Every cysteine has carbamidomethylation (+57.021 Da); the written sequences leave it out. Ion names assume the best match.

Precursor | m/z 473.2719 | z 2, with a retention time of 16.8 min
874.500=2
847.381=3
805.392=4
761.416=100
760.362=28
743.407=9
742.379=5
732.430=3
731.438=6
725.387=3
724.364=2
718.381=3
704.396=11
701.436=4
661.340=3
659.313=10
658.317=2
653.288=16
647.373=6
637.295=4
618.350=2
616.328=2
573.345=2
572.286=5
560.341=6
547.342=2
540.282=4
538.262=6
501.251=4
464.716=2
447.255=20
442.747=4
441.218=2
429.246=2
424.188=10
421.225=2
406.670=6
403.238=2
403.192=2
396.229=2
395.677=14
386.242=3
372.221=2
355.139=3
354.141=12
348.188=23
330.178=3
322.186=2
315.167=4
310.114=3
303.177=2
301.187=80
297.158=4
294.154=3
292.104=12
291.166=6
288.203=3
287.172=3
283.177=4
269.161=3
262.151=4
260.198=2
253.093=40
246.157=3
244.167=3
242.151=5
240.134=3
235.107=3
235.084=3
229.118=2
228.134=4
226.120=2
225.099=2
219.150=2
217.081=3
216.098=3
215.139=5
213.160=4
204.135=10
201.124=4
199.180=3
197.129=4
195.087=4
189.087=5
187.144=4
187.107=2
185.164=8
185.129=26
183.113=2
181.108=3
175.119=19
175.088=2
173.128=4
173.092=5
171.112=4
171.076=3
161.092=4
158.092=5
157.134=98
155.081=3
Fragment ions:
204.135	y2
291.166	y3
348.188	y4
447.255	y5
560.341	y6
647.373	y7
704.396	y8
761.416	y9
874.500	y10
185.129	b2
242.151	b3
187.107	y2-NH3
330.178	y4-H2O
429.246	y5-H2O
743.407	y9-H2O
157.134	a2
171.112	internal LG
173.128	internal SI-CO
183.113	internal SI-H2O
185.164	internal IV-CO
201.124	internal SI
213.160	internal IV
228.134	internal LGG
315.167	internal LGGS
Match: ALGGSIVGSGK, 0.99
Chemical formula: C40H72N12O14 | Precursor error: +0.2 ppm | Intensity explained: 45% | Bonds covered: 9 of 10 | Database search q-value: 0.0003 | Protein: Protein DJ-1 homolog D (LOC104230336, A0A1U7X3H2) | Residues whose order the peaks leave open: G10-K11

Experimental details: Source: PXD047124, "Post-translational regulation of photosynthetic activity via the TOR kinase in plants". This sample is of Nicotiana benthamiana origin. Experimental condition: material: leaf; treatment: biotin labelling; time: 2 h; extract: streptavidin enrichment of biotinylated proteins. Protease used: trypsin. The fragmentation method was HCD, and the measurements were made on Q Exactive.